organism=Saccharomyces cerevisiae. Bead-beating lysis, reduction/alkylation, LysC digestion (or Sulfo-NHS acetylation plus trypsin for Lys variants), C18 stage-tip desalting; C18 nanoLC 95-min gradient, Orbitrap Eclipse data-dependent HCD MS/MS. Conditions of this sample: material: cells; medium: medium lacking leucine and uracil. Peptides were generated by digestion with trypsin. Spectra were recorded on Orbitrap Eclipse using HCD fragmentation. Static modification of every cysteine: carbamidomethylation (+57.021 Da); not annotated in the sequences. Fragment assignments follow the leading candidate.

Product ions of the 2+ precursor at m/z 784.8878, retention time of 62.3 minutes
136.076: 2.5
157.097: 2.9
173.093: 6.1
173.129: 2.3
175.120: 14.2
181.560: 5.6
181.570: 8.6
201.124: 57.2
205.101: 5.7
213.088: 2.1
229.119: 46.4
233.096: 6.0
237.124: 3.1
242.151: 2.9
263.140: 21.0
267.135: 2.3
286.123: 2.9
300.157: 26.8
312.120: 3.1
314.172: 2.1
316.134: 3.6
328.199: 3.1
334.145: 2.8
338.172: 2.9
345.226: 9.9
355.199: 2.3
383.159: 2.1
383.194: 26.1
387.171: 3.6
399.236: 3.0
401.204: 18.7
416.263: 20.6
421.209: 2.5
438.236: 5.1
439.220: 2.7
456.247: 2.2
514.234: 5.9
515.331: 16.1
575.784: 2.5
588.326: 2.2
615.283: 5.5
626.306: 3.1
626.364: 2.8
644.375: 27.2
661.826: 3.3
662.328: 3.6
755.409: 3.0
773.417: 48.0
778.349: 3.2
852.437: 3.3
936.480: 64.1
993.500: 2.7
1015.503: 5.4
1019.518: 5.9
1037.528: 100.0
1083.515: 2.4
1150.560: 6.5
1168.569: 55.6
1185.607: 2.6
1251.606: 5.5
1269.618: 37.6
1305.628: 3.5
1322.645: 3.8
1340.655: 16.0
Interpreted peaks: 175.120 = y1 +R | 345.226 = y2 +K(+42.01) | 416.263 = y3 +A | 515.331 = y4 +V | 644.375 = y5 +E | 773.417 = y6 +E | 936.480 = y7 +Y | 1037.528 = y8 +T | 1168.569 = y9 +M | 1269.618 = y10 +T | 1340.655 = y11 +A | 229.119 = b2 +DL | 300.157 = b3 +A | 401.204 = b4 +T | 328.199 = y2-NH3 | 399.236 = y3-NH3 | 626.364 = y5-H2O | 755.409 = y6-H2O | 1019.518 = y8-H2O | 1150.560 = y9-H2O | 575.784 = y9-H2O++ | 1251.606 = y10-H2O | 626.306 = y10-H2O++ | 1322.645 = y11-H2O | 661.826 = y11-H2O++ | 383.194 = b4-H2O | 514.234 = b5-H2O | 615.283 = b6-H2O | 778.349 = b7-H2O | 201.124 = a2 | 173.093 = int AT | 205.101 = int TM-CO | 233.096 = int TM | 242.151 = int AK(+42.01) | 316.134 = int TMT-H2O | 334.145 = int TMT | 136.076 = Imm-Y | 662.328 = y11-H2O++ 13C
Putative IDs:
* DLATMTYEEVAK(+42.01)R (confidence 99%)
Modified residues: acetylation on K12
Molecular formula: C67H109N17O24S
Share of listed intensity explained: 87%
From protein: Fatty acid synthase subunit beta (FAS1, P07149)
Taxon: Saccharomyces cerevisiae
Observed mass: 1567.761 Da